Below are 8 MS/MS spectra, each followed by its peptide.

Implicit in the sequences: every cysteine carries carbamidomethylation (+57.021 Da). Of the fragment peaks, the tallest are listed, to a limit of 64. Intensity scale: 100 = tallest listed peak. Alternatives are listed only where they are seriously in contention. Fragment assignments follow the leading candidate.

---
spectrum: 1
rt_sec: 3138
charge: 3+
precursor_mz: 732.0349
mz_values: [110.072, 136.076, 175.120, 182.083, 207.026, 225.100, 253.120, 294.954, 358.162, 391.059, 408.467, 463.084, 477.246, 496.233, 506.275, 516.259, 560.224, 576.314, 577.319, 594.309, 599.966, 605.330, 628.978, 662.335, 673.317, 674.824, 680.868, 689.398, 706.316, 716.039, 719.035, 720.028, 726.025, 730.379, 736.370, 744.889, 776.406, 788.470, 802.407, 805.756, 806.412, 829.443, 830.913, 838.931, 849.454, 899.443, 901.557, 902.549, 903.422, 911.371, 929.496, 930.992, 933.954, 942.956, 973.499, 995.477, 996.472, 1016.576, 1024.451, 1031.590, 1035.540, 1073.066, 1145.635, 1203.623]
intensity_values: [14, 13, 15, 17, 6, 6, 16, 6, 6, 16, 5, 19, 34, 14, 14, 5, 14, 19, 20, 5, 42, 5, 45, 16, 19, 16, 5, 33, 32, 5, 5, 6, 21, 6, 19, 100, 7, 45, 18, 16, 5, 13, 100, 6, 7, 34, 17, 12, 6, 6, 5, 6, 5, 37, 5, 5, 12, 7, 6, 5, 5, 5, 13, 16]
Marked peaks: {"y1 +R": 175.120, "y5": 605.330, "y6 +M": 736.370, "y7 +L": 849.454, "y8 +W": 1035.540, "y10 +PA": 1203.623, "y12²⁺ +ER": 744.889, "y13²⁺ +D": 802.407, "y14²⁺ +G": 830.913, "y15²⁺ +H": 899.443, "y16²⁺ +S": 942.956, "y16³⁺": 628.978, "b7": 706.316, "b9²⁺ +ER": 496.233, "b12²⁺ +PAW": 673.317, "b16²⁺": 903.422, "y16-H2O²⁺": 933.954, "b5-H2O": 516.259, "precursor-H2O³⁺": 726.025, "SH internal": 225.100, "H immonium": 110.072}
Best hit: [Gln->pyro-Glu]-QVVSHGDERPAWLMSETLR (secure, 99%)
Formula: C95H148N28O30S
Cleavages seen: 12 of 18
From protein: Chondroitin sulfate glucuronyltransferase (CHPF2, Q9P2E5)
Protein's organism: Homo sapiens
Precursor neutral mass: 2193.083 Da

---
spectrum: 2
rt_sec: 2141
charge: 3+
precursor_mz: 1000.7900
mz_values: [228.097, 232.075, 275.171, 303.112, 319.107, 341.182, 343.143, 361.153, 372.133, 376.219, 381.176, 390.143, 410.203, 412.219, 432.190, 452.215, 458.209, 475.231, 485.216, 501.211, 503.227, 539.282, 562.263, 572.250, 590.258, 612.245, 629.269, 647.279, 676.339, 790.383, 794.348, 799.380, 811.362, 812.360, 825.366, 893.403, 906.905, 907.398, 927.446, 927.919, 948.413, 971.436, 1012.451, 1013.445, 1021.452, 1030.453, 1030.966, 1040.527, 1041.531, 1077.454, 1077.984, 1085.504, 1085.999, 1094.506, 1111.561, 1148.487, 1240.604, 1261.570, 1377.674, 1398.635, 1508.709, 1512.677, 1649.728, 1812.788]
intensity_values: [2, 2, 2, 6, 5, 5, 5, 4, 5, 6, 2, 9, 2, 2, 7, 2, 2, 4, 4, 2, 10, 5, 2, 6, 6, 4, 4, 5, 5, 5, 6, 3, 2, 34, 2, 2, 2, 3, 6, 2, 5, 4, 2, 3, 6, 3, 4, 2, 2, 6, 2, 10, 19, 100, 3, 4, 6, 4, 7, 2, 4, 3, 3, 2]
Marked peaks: {"y2 +QK": 275.171, "y3 +T": 376.219, "y4 +Y": 539.282, "y5 +H": 676.339, "y6 +N": 790.383, "y7 +H": 927.446, "y8 +L": 1040.527, "y9 +A": 1111.561, "y10 +E": 1240.604, "y11 +H": 1377.674, "y12 +M": 1508.709, "y15²⁺ +CSV": 927.919, "y16²⁺ +S": 971.436, "y18²⁺ +VF": 1094.506, "b13²⁺": 812.360, "y18-H2O²⁺": 1085.504, "y18-NH3²⁺": 1085.999, "y8+i": 1041.531}
Best hit: [Carbamyl]-RWQQGNVFSCSVMHEALHNHYTQK (probable, 90%)
Formula: C129H190N42O38S2
Cleavages seen: 14 of 23
Precursor neutral mass: 2999.348 Da

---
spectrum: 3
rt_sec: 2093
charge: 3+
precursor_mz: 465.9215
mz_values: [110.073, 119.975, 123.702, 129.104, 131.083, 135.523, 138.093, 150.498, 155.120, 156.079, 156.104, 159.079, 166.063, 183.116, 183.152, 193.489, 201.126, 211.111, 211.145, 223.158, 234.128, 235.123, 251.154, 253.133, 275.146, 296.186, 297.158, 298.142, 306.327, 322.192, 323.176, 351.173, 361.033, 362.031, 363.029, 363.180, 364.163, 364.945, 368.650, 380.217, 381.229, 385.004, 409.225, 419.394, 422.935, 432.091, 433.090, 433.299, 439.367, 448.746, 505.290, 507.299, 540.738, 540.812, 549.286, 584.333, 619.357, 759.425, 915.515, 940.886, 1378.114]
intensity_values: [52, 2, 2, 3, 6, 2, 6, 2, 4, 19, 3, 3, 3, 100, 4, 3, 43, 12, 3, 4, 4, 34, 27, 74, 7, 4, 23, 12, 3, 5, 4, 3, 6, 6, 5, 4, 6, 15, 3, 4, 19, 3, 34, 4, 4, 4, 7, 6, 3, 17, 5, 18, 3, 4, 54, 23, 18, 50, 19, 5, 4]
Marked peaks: {"y1 +H": 156.079, "y2 +P": 253.133, "y5 +PAQ": 549.286, "y5²⁺": 275.146, "y7 +PL": 759.425, "y7²⁺": 380.217, "y8²⁺ +H": 448.746, "y9²⁺ +L": 505.290, "y10²⁺ +A": 540.812, "y2-H2O": 235.123, "y3-H2O": 363.180, "y3-NH3": 364.163, "y6-NH3²⁺": 323.176, "b2-H2O": 211.111, "b3-H2O": 298.142, "a2": 201.126, "SA-CO internal": 131.083, "SA internal": 159.079, "PL-CO internal": 183.152, "PL internal": 211.145, "LH-CO internal": 223.158, "LH internal": 251.154, "PAQ internal": 297.158, "ALH internal": 322.192, "SALH internal": 409.225, "PLPAQ internal": 507.299, "H immonium": 110.073}
Best hit: EVSALHPLPAQPH (secure, 99%)
Formula: C63H98N18O18
Cleavages seen: 7 of 12
From protein: Probable inactive tRNA-specific adenosine deaminase-like protein 3 (ADAT3, Q96EY9)
Protein's organism: Homo sapiens
Precursor neutral mass: 1394.743 Da

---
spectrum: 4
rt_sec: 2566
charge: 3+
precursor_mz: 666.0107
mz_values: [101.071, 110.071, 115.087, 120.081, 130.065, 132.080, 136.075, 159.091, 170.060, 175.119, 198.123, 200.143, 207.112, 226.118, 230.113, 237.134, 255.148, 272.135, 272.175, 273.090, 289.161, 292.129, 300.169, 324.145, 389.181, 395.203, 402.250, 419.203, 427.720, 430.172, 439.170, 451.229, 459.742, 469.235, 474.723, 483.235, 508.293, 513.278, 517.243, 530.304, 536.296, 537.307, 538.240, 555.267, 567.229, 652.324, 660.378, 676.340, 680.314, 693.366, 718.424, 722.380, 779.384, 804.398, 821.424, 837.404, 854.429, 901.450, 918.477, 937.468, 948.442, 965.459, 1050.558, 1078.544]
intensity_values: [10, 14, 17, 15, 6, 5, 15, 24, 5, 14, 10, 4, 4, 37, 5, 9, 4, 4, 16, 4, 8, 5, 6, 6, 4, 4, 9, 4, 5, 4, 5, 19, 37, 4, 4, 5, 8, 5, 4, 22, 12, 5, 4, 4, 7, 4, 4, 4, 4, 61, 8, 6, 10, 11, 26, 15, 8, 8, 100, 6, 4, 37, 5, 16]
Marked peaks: {"y1 +R": 175.119, "y2 +N": 289.161, "y3 +L": 402.250, "y4 +Q": 530.304, "y5 +Y": 693.366, "y6 +Q": 821.424, "y7 +P": 918.477, "y7²⁺": 459.742, "b2 +WI": 300.169, "b4 +VH": 536.296, "b5 +W": 722.380, "b6 +D": 837.404, "b6²⁺": 419.203, "b7 +Q": 965.459, "b7²⁺": 483.235, "b8 +L": 1078.544, "b10²⁺ +PQ": 652.324, "b13²⁺ +YQL": 854.429, "y2-NH3": 272.135, "y4-NH3": 513.278, "y5-NH3": 676.340, "y6-NH3": 804.398, "y7-NH3": 901.450, "y7-NH3²⁺": 451.229, "b7-NH3": 948.442, "b7-NH3²⁺": 474.723, "a2": 272.175, "a7": 937.468, "PQ-CO internal": 198.123, "PQ internal": 226.118, "VH internal": 237.134, "QY internal": 292.129, "HW internal": 324.145, "PQY internal": 389.181, "WDQ internal": 430.172, "HWD internal": 439.170, "PQYQ internal": 517.243, "VHWD internal": 538.240, "HWDQ internal": 567.229, "Q immonium": 101.071, "H immonium": 110.071, "Y immonium": 136.075, "W immonium": 159.091}
Best hit: WIVHWDQLPQYQLNR (secure, 99%)
Formula: C94H134N26O23
Cleavages seen: 12 of 14
From protein: Ribosomal protein S6 kinase alpha-3 (RPS6KA3, P51812)
Protein's organism: Homo sapiens
Precursor neutral mass: 1995.010 Da

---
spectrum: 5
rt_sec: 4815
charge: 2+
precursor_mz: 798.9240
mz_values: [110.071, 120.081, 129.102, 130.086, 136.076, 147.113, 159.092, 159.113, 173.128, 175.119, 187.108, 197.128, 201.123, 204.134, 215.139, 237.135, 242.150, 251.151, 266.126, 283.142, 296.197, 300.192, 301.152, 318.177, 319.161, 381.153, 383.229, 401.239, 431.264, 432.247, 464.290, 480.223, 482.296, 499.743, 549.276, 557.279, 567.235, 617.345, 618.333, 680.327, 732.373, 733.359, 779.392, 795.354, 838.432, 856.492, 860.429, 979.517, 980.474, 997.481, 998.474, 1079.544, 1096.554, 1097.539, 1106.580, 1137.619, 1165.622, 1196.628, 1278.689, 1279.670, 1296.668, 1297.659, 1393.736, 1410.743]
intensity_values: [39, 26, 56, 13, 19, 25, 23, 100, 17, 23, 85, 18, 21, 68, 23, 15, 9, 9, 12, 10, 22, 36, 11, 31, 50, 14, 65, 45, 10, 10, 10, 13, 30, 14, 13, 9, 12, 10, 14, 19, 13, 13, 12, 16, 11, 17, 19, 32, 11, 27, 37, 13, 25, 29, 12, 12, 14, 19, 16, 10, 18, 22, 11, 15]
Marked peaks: {"y1 +K": 147.113, "y2 +G": 204.134, "y3 +N[Deamidated]": 319.161, "y4 +L": 432.247, "y5 +W": 618.333, "y6 +D": 733.359, "y8 +HQ": 998.474, "y8²⁺": 499.743, "y9 +V": 1097.539, "y9²⁺": 549.276, "y10 +V": 1196.628, "y11 +T": 1297.659, "y12 +L": 1410.743, "b2 +SV": 187.108, "b3 +L": 300.192, "b4 +T": 401.239, "b9": 979.517, "b10 +W": 1165.622, "b11 +L": 1278.689, "b12 +N[Deamidated]": 1393.736, "y1-H2O": 129.102, "y1-NH3": 130.086, "y3-H2O": 301.152, "y8-H2O": 980.474, "y9-H2O": 1079.544, "b4-H2O": 383.229, "b5-H2O": 482.296, "a2": 159.113, "TV-CO internal": 173.128, "LT-H2O internal": 197.128, "TV internal": 201.123, "LT internal": 215.139, "VH internal": 237.135, "HQ internal": 266.126, "HQD internal": 381.153, "VHQD internal": 480.223, "HQDW internal": 567.235, "H immonium": 110.071, "W immonium": 159.092}
Best hit: SVLTVVHQDWLN[Deamidated]GK (secure, 99%)
Formula: C72H113N19O22
Cleavages seen: 11 of 13
From protein: Immunoglobulin heavy constant gamma 2 (IGHG2, P01859)
Protein's organism: Homo sapiens
Precursor neutral mass: 1595.833 Da

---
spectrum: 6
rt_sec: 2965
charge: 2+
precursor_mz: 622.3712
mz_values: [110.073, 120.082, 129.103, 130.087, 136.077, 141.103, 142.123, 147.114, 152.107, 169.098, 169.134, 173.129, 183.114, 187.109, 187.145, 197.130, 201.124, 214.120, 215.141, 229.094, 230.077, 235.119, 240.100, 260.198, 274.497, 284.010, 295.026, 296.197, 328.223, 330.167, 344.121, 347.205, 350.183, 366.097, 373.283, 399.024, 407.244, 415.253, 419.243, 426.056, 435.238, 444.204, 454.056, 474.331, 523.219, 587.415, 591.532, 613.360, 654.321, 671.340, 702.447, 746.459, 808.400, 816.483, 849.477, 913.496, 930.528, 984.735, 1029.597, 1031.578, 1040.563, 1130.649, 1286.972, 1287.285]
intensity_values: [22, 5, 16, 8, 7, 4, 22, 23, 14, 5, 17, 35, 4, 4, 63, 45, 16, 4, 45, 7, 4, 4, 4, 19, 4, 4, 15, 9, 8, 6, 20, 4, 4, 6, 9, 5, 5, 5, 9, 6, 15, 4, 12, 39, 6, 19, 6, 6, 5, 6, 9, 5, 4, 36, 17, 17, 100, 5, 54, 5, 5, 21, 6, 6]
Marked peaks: {"y1 +K": 147.114, "y2 +L": 260.198, "y3 +L": 373.283, "y4 +T": 474.331, "y5 +I": 587.415, "y6 +D": 702.447, "y7 +N": 816.483, "y8 +N": 930.528, "y9 +V": 1029.597, "y10 +T": 1130.649, "b2 +LT": 215.141, "y1-H2O": 129.103, "y1-NH3": 130.087, "y8-NH3": 913.496, "b2-H2O": 197.130, "b3-H2O": 296.197, "a2": 187.145, "precursor-H2O²⁺": 613.360, "TV-CO internal": 173.129, "TV-H2O internal": 183.114, "TV internal": 201.124, "VN internal": 214.120, "NN internal": 229.094, "ND internal": 230.077, "ITL internal": 328.223, "DIT internal": 330.167, "NND internal": 344.121}
Best hit: LTVNNDITLLK (secure, 99%)
Formula: C55H98N14O18
Cleavages seen: 10 of 10
Precursor neutral mass: 1242.728 Da

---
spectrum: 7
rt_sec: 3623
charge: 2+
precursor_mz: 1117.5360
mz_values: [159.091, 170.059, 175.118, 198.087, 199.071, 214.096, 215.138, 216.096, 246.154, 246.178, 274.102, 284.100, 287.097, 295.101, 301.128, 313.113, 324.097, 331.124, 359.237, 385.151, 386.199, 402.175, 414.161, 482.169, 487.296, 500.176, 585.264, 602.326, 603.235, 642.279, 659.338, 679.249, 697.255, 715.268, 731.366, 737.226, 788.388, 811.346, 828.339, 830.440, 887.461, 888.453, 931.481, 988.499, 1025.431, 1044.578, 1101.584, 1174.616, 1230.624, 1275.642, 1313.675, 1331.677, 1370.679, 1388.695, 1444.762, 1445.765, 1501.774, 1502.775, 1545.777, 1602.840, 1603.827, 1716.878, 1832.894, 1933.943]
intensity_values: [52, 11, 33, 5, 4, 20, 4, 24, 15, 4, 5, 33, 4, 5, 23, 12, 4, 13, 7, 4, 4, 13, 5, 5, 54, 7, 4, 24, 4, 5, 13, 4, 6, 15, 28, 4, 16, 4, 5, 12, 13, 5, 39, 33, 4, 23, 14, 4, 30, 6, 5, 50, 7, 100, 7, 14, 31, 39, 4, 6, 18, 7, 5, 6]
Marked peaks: {"y6": 659.338, "y7 +E": 788.388, "y8 +V": 887.461, "y9 +T": 988.499, "y10 +I": 1101.584, "y11 +E": 1230.624, "y12 +T": 1331.677, "y13 +G": 1388.695, "y14 +L": 1501.774, "y15 +T": 1602.840, "y16 +N": 1716.878, "b2 +WN": 301.128, "b3 +T": 402.175, "y12-H2O": 1313.675, "y13-H2O": 1370.679, "b2-NH3": 284.100, "b3-NH3": 385.151, "b4-NH3": 500.176, "b6-NH3": 715.268, "b7-NH3": 828.339, "NT-H2O internal": 198.087, "TL internal": 215.138, "NT internal": 216.096, "NTD-H2O internal": 313.113, "NTD internal": 331.124, "NTLG internal": 386.199, "W immonium": 159.091, "y14+i": 1502.775}
Best hit: WNTDNTLGTEITVEDQLARG as its M+1 isotope (probable, 90%)
Formula: C94H149N27O36
Cleavages seen: 13 of 19
From protein: Non-selective voltage-gated ion channel VDAC1 (VDAC1, P21796)
Protein's organism: Homo sapiens
Precursor neutral mass: 2233.057 Da (M+1 peak)

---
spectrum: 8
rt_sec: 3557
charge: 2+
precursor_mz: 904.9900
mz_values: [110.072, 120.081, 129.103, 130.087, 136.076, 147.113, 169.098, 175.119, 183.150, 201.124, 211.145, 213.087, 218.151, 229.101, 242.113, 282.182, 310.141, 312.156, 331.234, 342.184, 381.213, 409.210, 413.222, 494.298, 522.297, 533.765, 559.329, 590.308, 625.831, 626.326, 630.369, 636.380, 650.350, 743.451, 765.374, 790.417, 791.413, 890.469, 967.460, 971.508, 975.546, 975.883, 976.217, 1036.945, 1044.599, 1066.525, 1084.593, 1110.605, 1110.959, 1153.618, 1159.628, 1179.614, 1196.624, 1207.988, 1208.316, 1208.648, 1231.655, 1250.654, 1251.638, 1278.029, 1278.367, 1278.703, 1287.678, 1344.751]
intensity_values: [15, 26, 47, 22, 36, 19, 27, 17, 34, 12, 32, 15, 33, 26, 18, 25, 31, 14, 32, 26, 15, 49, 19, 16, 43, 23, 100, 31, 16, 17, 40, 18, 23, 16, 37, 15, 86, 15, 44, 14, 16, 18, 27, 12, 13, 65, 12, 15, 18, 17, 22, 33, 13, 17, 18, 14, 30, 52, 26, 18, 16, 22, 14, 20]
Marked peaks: {"y1 +K": 147.113, "y2 +A": 218.151, "y3 +L": 331.234, "y5 +PM": 559.329, "y6 +A": 630.369, "y7 +I": 743.451, "y10 +MAV": 1044.599, "y11 +D": 1159.628, "y12 +Q": 1287.678, "b3 +PPD": 310.141, "b4 +V": 409.210, "b5 +L": 522.297, "b6 +Q": 650.350, "b7 +D": 765.374, "b9 +MA": 967.460, "b10 +V": 1066.525, "b11 +I": 1179.614, "b12 +A": 1250.654, "y1-H2O": 129.103, "y1-NH3": 130.087, "y2-NH3": 201.124, "a4": 381.213, "a5": 494.298, "AP internal": 169.098, "PD internal": 213.087, "PM internal": 229.101, "IAP internal": 282.182, "PDV internal": 312.156, "PML internal": 342.184, "IAPM internal": 413.222}
Best hit: PPDVLQDMAVIAPMLAK (secure, 99%)
Formula: C81H137N19O23S2
Cleavages seen: 12 of 16
From protein: Protein-tyrosine sulfotransferase 1 (TPST1, O60507)
Protein's organism: Homo sapiens
Precursor neutral mass: 1807.965 Da

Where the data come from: Taxon: Homo sapiens. Which fragmentation method? HCD.